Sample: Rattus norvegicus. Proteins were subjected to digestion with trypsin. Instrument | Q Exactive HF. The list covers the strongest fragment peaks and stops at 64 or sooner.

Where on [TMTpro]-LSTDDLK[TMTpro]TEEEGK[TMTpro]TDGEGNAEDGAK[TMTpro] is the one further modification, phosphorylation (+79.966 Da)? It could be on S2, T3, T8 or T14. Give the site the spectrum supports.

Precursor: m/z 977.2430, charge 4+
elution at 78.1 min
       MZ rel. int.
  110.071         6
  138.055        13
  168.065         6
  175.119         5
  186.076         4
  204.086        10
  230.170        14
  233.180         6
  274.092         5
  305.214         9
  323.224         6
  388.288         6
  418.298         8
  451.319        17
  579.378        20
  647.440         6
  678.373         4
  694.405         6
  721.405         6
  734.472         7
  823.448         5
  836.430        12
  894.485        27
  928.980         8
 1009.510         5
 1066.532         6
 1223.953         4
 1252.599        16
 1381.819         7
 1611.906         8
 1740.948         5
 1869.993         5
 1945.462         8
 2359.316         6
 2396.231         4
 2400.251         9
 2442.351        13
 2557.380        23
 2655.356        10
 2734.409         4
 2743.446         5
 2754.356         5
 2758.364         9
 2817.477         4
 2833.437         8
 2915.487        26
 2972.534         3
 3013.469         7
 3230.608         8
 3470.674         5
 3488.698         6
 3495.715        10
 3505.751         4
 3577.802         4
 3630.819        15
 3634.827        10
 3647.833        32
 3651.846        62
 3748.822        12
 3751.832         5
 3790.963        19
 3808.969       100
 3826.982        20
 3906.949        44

The modification sits at T14, so the peptide is [TMTpro]-LSTDDLK[TMTpro]TEEEGK[TMTpro]T[Phospho]DGEGNAEDGAK[TMTpro]. The ion evidence from b9 at 1611.906, b11 at 1869.993 and b13 at 2359.316 matches a modified T14 and not a modification on T8. Fits T14, not T3: b5 at 836.430, b7 at 1381.819 and b9 at 1611.906. A modification at T14 accounts for b5 at 836.430, b7 at 1381.819 and b9 at 1611.906, whereas one at S2 does not.

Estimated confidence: 0.99
Peak labels: 305.214 whole tag | 418.298 b1 | 451.319 y1 | 579.378 y3 | 647.440 int(LK[TMTpro]T) | 694.405 y4 | 721.405 b4 | 823.448 y5 | 836.430 b5 | 894.485 y6 | 1381.819 b7 | 1611.906 b9 | 1740.948 b10 | 1869.993 b11 | 2359.316 b13 | 2442.351 b14-H3PO4 | 2557.380 b15-H3PO4 | 2655.356 b15 | 2743.446 b17-H3PO4 | 3470.674 y24-H2O | 3488.698 y24